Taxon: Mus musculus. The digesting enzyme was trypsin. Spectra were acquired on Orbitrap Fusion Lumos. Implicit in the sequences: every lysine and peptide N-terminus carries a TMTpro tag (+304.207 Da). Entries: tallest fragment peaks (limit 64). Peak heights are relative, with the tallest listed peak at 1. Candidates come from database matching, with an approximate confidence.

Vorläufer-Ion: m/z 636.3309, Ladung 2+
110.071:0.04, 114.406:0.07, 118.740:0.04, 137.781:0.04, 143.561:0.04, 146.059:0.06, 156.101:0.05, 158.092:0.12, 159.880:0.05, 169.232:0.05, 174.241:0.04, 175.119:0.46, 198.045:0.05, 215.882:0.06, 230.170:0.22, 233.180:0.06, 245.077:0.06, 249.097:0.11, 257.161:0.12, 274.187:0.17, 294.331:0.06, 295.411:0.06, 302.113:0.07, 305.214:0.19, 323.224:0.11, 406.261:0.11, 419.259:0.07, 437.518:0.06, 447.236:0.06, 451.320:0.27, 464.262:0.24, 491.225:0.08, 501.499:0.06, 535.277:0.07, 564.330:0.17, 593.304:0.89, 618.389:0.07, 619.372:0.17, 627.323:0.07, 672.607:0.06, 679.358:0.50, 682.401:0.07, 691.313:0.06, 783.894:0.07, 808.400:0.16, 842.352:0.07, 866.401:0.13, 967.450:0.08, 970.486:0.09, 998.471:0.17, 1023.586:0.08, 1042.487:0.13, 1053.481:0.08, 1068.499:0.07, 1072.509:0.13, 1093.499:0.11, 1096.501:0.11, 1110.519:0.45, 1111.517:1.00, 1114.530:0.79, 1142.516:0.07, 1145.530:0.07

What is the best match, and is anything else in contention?
TGTDEW(+3.99)VR, probability 90%

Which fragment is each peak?
158.092: y1-NH3, 175.119: y1, 257.161: y2-NH3, 274.187: y2, 305.214: cleaved tag, 406.261: b1, 447.236: y3-NH3, 464.262: y3, 564.330: b3, 593.304: y4, 627.323: precursor-H2O^2, 679.358: b4, 808.400: b5, 866.401: y7, 998.471: b6

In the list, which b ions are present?
b1, b3, b4, b5 and b6.

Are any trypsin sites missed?
No missed cleavages.

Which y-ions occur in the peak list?
y1, y2, y3, y4 and y7.

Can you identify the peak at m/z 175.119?
You are looking at y1 at m/z 175.119, which corresponds to the last residue (R), charge 1+.